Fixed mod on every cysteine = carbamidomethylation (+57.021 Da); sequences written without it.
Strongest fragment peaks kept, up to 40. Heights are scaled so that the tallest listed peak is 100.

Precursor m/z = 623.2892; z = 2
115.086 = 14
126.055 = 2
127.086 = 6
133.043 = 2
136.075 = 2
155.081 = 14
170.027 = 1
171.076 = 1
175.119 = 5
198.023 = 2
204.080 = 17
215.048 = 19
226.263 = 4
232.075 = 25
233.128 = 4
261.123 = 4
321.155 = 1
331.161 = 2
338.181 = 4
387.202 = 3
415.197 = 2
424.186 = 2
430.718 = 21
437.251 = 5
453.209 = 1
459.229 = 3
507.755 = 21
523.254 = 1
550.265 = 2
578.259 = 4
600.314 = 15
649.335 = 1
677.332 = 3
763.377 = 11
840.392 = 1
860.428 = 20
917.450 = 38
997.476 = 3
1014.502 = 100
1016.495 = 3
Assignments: 127.086 [int(PG-28)], 133.043 [imm. C(cam)], 136.075 [imm. Y], 155.081 [int(PG)], 175.119 [y1], 204.080 [a2], 232.075 [b2], 233.128 [int(PY-28)], 261.123 [int(PY)], 321.155 [y2-17], 338.181 [y2], 415.197 [int(PGPY)], 424.186 [int(PYY)], 430.718 [y6^2], 437.251 [y3], 459.229 [y7^2], 507.755 [y8^2], 523.254 [int(PYYV)], 578.259 [int(PGPYY)], 600.314 [y4], 677.332 [int(PGPYYV)], 763.377 [y5], 860.428 [y6], 917.450 [y7], 997.476 [y8-17], 1014.502 [y8]
First choice: ACPGPYYVYR
How sure: very high, 99%
Error: -0.8 ppm
Matched intensity: 85%
Cleavages seen: 8 of 9
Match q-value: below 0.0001
Residues whose order the peaks leave open: A1-C2

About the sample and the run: Digestion: trypsin. Instrument for these spectra: Orbitrap Exploris 480.